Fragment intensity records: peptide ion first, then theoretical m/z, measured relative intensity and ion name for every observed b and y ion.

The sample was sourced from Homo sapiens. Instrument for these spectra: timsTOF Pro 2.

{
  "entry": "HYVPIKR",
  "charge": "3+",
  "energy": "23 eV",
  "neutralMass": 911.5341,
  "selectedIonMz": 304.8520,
  "peaks": {"301.130": [48, "b2"],"303.214": [83, "y2"],"400.198": [41, "b3"],"416.298": [100, "y3"],"513.351": [54, "y4"]}
}

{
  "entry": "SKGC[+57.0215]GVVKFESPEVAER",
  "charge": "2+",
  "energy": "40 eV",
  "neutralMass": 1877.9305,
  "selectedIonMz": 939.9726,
  "peaks": {"375.199": [33, "y3"],"589.276": [44, "b6"],"688.345": [69, "b7"],"816.440": [29, "b8"],"916.437": [66, "y8"],"963.508": [52, "b9"],"1063.505": [48, "y9"],"1092.551": [100, "b10"],"1405.678": [14, "b13"]}
}

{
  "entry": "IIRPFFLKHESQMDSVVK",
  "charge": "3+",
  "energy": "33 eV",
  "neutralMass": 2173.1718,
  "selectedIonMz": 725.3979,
  "peaks": {"246.181": [43, "y2"],"383.277": [55, "b3"],"432.282": [10, "y4"],"576.856": [47, "b9^2"],"580.274": [100, "y10^2"],"641.377": [30, "b10^2"],"644.322": [34, "y11^2"],"684.893": [11, "b11^2"],"748.922": [33, "b12^2"],"774.466": [27, "b6"],"871.956": [11, "b14^2"],"887.550": [23, "b7"],"893.440": [75, "y8"],"915.472": [36, "b15^2"],"965.006": [22, "b16^2"],"1014.540": [40, "b17^2"],"1015.645": [27, "b8"],"1022.482": [26, "y9"],"1159.541": [10, "y10"],"1287.636": [11, "y11"]}
}

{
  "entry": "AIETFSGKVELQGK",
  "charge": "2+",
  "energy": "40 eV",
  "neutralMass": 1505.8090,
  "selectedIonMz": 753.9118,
  "peaks": {"185.128": [100, "b2"],"314.171": [94, "b3"],"332.193": [59, "y3"],"415.219": [89, "b4"],"445.277": [89, "y4"],"562.287": [17, "b5"],"574.320": [94, "y5"],"673.388": [83, "y6"],"801.483": [20, "y7"],"858.504": [59, "y8"],"933.504": [71, "b9"],"945.536": [38, "y9"],"1062.547": [15, "b10"],"1092.605": [17, "y10"],"1193.652": [18, "y11"],"1322.695": [62, "y12"]}
}

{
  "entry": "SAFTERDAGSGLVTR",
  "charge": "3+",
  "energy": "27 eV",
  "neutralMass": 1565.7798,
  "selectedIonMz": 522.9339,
  "peaks": {"375.235": [45, "y3"],"516.283": [44, "y10^2"],"536.235": [38, "b5"],"545.341": [39, "y5"],"580.805": [99, "y11^2"],"631.328": [57, "y12^2"],"632.373": [23, "y6"],"704.863": [100, "y13^2"],"740.381": [11, "y14^2"],"760.431": [10, "y8"],"875.458": [12, "y9"],"935.422": [35, "b9"]}
}

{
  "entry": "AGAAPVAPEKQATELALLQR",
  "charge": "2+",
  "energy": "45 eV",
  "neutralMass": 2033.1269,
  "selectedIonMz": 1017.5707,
  "peaks": {"271.140": [100, "b4"],"368.193": [61, "b5"],"467.261": [27, "b6"],"538.298": [29, "b7"],"600.383": [12, "y5"],"713.467": [85, "y6"],"1020.547": [22, "b11"],"1496.843": [23, "y13"],"1567.880": [11, "y14"]}
}